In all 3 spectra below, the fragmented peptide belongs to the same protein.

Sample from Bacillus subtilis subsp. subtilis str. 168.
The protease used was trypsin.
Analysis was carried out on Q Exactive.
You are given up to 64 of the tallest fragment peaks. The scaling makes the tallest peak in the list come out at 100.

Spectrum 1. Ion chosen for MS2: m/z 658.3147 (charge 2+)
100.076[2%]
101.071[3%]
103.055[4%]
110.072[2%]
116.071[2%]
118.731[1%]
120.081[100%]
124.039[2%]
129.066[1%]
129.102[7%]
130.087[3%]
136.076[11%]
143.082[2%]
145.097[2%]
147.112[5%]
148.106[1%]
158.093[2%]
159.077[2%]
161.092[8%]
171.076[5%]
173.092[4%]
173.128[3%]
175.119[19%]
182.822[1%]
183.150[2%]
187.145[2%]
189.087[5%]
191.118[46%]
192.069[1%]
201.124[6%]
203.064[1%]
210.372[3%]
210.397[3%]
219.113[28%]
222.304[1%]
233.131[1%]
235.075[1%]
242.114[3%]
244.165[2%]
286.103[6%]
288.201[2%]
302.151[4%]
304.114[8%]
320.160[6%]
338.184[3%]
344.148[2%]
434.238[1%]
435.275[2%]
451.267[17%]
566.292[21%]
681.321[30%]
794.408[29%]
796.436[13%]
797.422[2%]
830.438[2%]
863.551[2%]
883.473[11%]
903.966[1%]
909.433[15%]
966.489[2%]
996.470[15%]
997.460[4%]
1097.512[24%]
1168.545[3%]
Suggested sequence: FATSDLN(deam)DLYR, 0.99
Peak annotations: 175.119 [y1+] | 338.184 [y2+] | 451.267 [y3+] | 566.292 [y4+] | 681.321 [y5+] | 794.408 [y6+] | 909.433 [y7+] | 996.470 [y8+] | 1097.512 [y9+] | 1168.545 [y10+] | 219.113 [b2+] | 320.160 [b3+] | 158.093 [y1-NH3+] | 434.238 [y3-NH3+] | 302.151 [b3-H2O+] | 191.118 [a2+] | 145.097 [internal-AT-CO] | 161.092 [internal-TS-CO] | 171.076 [internal-TS-H2O] | 173.092 [internal-AT] | 189.087 [internal-TS] | 286.103 [internal-TSD-H2O] | 304.114 [internal-TSD] | 344.148 [internal-DLN(deam)] | 120.081 [imm. F] | 136.076 [imm. Y]

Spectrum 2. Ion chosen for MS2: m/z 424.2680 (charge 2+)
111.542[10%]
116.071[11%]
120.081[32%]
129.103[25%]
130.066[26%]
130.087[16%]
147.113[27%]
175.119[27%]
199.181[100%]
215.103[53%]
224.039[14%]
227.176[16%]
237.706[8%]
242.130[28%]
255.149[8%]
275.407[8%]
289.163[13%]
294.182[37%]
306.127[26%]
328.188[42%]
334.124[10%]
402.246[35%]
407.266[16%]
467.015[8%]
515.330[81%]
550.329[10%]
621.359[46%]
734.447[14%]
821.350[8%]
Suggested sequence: IIAE(me)IFK, 0.90
Peak annotations: 147.113 [y1+] | 294.182 [y2+] | 407.266 [y3+] | 550.329 [y4+] | 621.359 [y5+] | 734.447 [y6+] | 227.176 [b2+] | 129.103 [y1-H2O+] | 130.087 [y1-NH3+] | 199.181 [a2+] | 215.103 [internal-AE(me)] | 328.188 [internal-IAE(me)] | 120.081 [imm. F]

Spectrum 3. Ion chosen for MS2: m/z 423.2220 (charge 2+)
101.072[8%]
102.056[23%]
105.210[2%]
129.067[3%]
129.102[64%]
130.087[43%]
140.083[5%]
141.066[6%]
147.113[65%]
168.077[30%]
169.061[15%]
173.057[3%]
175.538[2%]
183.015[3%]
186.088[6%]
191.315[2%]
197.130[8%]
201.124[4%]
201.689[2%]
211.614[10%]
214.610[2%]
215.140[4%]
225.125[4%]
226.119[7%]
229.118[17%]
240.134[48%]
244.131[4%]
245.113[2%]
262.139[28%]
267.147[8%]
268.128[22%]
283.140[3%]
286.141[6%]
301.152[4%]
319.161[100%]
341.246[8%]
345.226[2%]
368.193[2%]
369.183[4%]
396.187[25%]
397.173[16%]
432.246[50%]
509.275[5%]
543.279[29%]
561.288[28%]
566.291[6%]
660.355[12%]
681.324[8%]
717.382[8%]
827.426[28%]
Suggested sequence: QGVEIGDK, 0.99
Peak annotations: 147.113 [y1+] | 262.139 [y2+] | 319.161 [y3+] | 432.246 [y4+] | 561.288 [y5+] | 660.355 [y6+] | 717.382 [y7+] | 186.088 [b2+] | 129.102 [y1-H2O+] | 130.087 [y1-NH3+] | 244.131 [y2-H2O+] | 245.113 [y2-NH3+] | 301.152 [y3-H2O+] | 543.279 [y5-H2O+] | 168.077 [b2-H2O+] | 169.061 [b2-NH3+] | 267.147 [b3-H2O+] | 268.128 [b3-NH3+] | 396.187 [b4-H2O+] | 397.173 [b4-NH3+] | 509.275 [b5-H2O+] | 566.291 [b6-H2O+] | 681.324 [b7-H2O+] | 101.072 [a1+] | 173.057 [internal-GD] | 201.124 [internal-VE-CO] | 229.118 [internal-VE] | 286.141 [internal-GVE] | 102.056 [imm. E]

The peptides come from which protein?
DNA-directed RNA polymerase subunit beta' (rpoC, P37871).

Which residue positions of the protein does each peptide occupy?
FATSDLNDLYR (249-259), IIAEIFK (623-629), QGVEIGDK (1058-1065).

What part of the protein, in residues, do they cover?
Coverage by residue: 26 of 1199 (2%).